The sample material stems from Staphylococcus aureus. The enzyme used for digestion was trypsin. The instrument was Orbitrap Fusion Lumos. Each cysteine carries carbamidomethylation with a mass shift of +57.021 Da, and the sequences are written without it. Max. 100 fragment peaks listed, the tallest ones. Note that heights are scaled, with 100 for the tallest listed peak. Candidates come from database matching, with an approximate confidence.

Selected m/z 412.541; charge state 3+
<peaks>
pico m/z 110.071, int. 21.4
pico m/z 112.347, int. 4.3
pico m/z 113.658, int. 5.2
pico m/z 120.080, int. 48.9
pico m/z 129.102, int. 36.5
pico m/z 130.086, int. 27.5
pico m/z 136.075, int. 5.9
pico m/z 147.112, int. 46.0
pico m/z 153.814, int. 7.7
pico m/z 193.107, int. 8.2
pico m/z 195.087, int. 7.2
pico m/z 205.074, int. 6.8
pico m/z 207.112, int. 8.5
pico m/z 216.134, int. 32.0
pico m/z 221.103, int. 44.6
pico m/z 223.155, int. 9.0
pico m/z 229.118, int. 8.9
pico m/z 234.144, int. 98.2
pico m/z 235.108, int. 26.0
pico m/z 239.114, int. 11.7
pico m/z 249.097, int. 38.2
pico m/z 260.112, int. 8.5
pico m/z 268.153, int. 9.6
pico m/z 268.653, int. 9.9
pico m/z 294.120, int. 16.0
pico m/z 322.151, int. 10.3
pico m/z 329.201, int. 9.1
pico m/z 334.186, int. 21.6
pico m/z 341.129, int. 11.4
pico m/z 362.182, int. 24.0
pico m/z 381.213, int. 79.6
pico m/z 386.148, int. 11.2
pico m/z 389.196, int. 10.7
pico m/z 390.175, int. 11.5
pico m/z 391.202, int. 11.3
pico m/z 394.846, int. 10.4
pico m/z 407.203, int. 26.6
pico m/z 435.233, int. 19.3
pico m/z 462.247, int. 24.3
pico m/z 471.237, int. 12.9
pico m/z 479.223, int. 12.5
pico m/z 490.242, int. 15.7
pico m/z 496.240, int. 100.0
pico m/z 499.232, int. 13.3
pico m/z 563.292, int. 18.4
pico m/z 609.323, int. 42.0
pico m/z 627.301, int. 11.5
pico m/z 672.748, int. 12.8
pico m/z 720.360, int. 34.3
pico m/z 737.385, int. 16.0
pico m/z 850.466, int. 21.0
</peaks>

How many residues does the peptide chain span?
Length: 10 residues.

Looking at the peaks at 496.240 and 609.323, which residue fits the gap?
A difference of 113.083 is observed; it matches leucine or isoleucine (L/I), residue mass 113.084.

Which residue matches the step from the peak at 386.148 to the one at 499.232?
The peaks are 113.084 apart, matching leucine or isoleucine (L/I) with residue mass 113.084.

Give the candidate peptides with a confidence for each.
{"M[+15.9949]THIQLDFSK": "99%"}

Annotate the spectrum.
110.071 -> imm(H); 120.080 -> imm(F); 129.102 -> y_1-H2O; 130.086 -> y_1-NH3; 147.112 -> y_1; 207.112 -> internal FS-CO; 216.134 -> y_2-H2O; 221.103 -> internal TH-H2O; 229.118 -> internal LD; 234.144 -> y_2; 235.108 -> internal FS; 239.114 -> internal TH; 322.151 -> b_3-CH4SO; 362.182 -> b_6-NH3^2; 381.213 -> y_3; 386.148 -> b_3; 435.233 -> b_4-CH4SO; 471.237 -> a_4; 496.240 -> y_4; 499.232 -> b_4; 563.292 -> b_5-CH4SO; 609.323 -> y_5; 720.360 -> y_6-NH3; 737.385 -> y_6; 850.466 -> y_7

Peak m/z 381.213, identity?
The ion at m/z 381.213 is y_3, corresponding to the last 3 residues (FSK), charge 1+.

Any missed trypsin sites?
None.